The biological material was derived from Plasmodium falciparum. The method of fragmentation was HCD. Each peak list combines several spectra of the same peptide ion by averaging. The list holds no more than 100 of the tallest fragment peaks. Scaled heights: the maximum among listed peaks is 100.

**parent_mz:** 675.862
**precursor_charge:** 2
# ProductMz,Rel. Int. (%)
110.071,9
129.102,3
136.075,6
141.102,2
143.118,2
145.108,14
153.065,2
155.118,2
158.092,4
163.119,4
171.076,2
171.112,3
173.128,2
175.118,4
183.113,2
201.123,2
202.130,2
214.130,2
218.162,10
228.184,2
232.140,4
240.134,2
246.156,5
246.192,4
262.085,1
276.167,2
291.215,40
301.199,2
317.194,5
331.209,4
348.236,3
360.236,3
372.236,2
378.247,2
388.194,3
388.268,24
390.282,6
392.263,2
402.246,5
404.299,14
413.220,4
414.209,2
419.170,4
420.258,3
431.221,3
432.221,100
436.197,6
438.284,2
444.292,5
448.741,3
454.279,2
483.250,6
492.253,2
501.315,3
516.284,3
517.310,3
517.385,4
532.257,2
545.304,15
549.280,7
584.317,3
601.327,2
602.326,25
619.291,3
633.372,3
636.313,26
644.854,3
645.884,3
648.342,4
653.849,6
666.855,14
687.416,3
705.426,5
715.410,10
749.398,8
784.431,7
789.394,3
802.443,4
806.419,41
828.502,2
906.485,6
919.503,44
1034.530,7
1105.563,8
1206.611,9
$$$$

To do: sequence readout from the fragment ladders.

For the precursor at m/z 675.862 in charge state 2+, the neutral mass is 1349.709 Da.

Series: y; read from: C-terminus; start: water plus a proton (19.018):
y1 175.118: +156.100 = R
y2 276.167: +101.049 = T
y(n) 436.197: +160.030 = a gap that fits C + G (order open)
y(n) 549.280: +113.083 = L/I
y(n) 636.313: +87.033 = S
y(n) 749.398: +113.085 = L/I
y(n) 806.419: +57.021 = G
y(n) 919.503: +113.084 = L/I
y(n) 1034.530: +115.027 = D
y(n) 1105.563: +71.033 = A
What remains between the final y ion and the whole peptide (MH+)? 245.15 = T with the terminal +144.10

b series, read from the N-terminus, starting from a proton (1.007):
b1 246.156: +245.149 = T with the terminal +144.10
b2 317.194: +71.038 = A
b3 432.221: +115.027 = D
b4 545.304: +113.083 = L/I
b5 602.326: +57.022 = G
b6 715.410: +113.084 = L/I
b7 802.443: +87.033 = S

Result: [iTRAQ4plex]-TADLGLSL{160.030}TR, incomplete where a mass is shown. Any L could be I.

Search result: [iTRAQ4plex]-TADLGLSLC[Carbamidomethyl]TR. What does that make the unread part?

160.030 = C[Carbamidomethyl] (calculated 160.031)
The whole peptide comes to 1349.709 Da, against 1349.709 measured.

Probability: 0.99
Annotated peaks: 143.118 is int LG-CO, 145.108 is whole tag, 158.092 is y1-NH3, 171.112 is int LG, 173.128 is int LS-CO, 175.118 is y1, 183.113 is int LS-H2O, 201.123 is int LS, 218.162 is a1, 246.156 is b1, 262.085 is int C[Carbamidomethyl]T, 276.167 is y2, 317.194 is b2, 414.209 is b3-H2O, 419.170 is y3-NH3, 432.221 is b3, 436.197 is y3, 517.310 is a4, 532.257 is y4-NH3, 545.304 is b4, 549.280 is y4, 584.317 is b5-H2O, 602.326 is b5, 619.291 is y5-NH3, 636.313 is y5, 666.855 is parent-H2O²⁺, 687.416 is a6, 715.410 is b6, 749.398 is y6, 784.431 is b7-H2O, 789.394 is y7-NH3, 802.443 is b7, 806.419 is y7, 919.503 is y8, 1034.530 is y9, 1105.563 is y10